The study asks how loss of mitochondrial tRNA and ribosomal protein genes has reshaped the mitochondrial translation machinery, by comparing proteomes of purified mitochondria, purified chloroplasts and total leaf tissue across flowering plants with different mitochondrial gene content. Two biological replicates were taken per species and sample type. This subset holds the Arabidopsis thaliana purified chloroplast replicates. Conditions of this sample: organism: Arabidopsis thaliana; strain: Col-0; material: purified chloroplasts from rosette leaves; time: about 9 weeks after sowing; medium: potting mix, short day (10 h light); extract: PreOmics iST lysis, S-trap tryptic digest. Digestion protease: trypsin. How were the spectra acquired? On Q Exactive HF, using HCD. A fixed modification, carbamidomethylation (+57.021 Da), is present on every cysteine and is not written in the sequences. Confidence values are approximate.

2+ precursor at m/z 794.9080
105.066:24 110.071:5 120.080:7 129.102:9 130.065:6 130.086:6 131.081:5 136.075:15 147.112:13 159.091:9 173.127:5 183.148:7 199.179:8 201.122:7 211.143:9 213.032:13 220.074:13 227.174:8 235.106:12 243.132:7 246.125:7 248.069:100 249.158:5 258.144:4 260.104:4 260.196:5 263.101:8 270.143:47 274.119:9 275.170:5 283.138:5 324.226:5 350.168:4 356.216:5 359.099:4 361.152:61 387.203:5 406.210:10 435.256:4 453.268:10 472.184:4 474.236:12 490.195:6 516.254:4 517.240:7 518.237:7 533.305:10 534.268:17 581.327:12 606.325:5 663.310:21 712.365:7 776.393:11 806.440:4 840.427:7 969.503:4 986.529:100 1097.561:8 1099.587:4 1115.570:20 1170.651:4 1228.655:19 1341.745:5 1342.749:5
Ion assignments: 129.102 y1-18; 130.086 y1-17; 147.112 y1; 183.148 internal PL-28; 199.179 internal IL-28; 211.143 internal PL; 220.074 a2; 227.174 internal IL; 243.132 internal LE; 246.125 internal CI-28; 248.069 b2; 258.144 y2-17; 260.104 internal QM; 274.119 internal CI; 275.170 y2; 324.226 internal PLI; 356.216 internal ILE; 361.152 b3; 387.203 internal CIL; 406.210 y3; 453.268 internal ILEP; 474.236 b4; 516.254 y4-18; 517.240 y4-17; 534.268 y4; 581.327 internal PLIEQ; 663.310 y5; 712.365 internal PLIEQM; 776.393 y6; 969.503 y8-17; 986.529 y8; 1097.561 y9-18; 1115.570 y9; 1228.655 y10; 1341.745 y11; 1342.749 y11 M+1
Best candidate: SCILEPLIEQMQK 99%
Modifications: only the fixed ones; Cleavages seen: 10 of 12; Observed mass: 1587.801 Da; Stretches of unproven order: S1-C2, P6-L7